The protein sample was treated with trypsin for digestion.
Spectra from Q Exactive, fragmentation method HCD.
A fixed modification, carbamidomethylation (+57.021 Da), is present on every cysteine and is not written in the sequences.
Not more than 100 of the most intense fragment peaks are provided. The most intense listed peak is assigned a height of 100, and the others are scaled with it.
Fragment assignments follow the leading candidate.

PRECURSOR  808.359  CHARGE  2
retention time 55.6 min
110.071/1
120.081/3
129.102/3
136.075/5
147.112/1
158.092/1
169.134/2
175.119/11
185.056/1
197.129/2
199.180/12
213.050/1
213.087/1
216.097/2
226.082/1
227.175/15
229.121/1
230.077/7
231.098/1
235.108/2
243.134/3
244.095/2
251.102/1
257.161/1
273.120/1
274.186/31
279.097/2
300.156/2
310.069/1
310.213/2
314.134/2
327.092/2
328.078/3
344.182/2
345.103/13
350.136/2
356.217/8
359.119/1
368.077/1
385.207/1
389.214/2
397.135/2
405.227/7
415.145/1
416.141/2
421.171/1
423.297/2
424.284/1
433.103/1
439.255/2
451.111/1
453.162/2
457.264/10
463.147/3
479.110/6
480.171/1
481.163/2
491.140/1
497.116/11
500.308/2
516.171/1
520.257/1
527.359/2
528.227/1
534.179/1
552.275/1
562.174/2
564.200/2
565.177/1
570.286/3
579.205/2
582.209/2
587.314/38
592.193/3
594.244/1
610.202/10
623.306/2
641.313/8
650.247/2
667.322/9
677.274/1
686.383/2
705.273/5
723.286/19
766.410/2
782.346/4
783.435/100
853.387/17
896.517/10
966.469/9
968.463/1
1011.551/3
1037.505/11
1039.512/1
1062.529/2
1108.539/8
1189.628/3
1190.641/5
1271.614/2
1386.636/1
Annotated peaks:
175.12	y1 +R
274.19	y2 +V
405.23	y3 +M
520.26	y4 +D
667.32	y5 +F
782.35	y6 +D
853.39	y7 +A
966.47	y8 +I
1037.51	y9 +A
1108.54	y10 +A
1271.61	y11 +Y
1386.64	y12 +D
230.08	b2 +DN
345.10	b3 +D
579.21	b5 +YA
650.25	b6 +A
158.09	y1-NH3
257.16	y2-NH3
213.05	b2-NH3
327.09	b3-H2O
328.08	b3-NH3
491.14	b4-NH3
562.17	b5-NH3
300.16	internal IAD
350.14	internal DYA
421.17	internal DYAA
120.08	F immonium
136.08	Y immonium
Rank 1: DNDYAAIADFDMVR
Estimated probability: 0.99
Share of listed intensity explained: 31% | Backbone bonds with an ion: 12 of 13 | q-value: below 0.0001 | Observed mass: 1614.703 Da